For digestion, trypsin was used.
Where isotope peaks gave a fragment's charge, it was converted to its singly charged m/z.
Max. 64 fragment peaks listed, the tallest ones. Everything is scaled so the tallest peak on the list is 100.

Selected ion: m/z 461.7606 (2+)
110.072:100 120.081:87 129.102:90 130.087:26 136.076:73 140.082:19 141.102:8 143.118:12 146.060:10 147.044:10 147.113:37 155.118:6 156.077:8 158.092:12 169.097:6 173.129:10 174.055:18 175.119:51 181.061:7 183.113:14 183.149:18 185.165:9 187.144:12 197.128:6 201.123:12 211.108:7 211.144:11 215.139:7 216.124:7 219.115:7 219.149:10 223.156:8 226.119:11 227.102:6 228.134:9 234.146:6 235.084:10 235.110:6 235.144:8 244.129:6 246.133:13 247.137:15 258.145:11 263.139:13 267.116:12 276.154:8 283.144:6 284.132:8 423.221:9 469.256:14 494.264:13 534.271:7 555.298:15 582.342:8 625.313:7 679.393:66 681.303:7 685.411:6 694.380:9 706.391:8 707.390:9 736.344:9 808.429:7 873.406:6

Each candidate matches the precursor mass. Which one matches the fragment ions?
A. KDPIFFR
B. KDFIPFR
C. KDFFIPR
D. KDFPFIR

Answer: A
Matched b and y fragment ions: 5 for A, 3 for B, 3 for C and 3 for D.

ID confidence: fairly confident
Identified fragments:
* 175.119 = y1
* 469.256 = y3
* 582.342 = y4
* 679.393 = y5
* 244.129 = b2
* 158.092 = y1-NH3
* 226.119 = b2-H2O
* 227.102 = b2-NH3
* 120.081 = immonium F